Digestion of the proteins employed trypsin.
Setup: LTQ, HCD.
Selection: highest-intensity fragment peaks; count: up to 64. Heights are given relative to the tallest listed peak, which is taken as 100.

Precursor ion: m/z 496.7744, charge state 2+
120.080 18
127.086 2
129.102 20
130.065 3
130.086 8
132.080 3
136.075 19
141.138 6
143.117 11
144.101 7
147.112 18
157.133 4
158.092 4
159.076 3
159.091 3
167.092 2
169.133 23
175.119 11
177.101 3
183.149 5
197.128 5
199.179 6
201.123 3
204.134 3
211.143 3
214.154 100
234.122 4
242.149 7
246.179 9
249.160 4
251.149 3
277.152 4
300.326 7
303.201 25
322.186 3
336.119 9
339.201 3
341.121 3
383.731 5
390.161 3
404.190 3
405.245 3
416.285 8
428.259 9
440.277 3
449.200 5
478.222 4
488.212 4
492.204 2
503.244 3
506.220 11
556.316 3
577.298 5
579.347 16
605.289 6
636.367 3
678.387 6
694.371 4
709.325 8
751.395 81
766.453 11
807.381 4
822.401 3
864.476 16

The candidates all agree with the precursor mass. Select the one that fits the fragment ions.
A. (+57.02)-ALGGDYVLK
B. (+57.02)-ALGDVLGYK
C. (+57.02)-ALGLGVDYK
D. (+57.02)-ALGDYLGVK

Choice D, (+57.02)-ALGDYLGVK. Matches (b and y ions) = 5 for A, 6 for B, 5 for C and 9 for D.

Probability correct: 0.85
Annotation: 129.102 is y1-H2O+, 130.086 is y1-NH3+, 136.075 is imm Y, 147.112 is y1+, 214.154 is a2+, 242.149 is b2+, 246.179 is y2+, 249.160 is int YL-CO, 277.152 is int YL, 303.201 is y3+, 336.119 is int GDY, 416.285 is y4+, 449.200 is int LGDY, 579.347 is y5+, 694.371 is y6+, 751.395 is y7+, 864.476 is y8+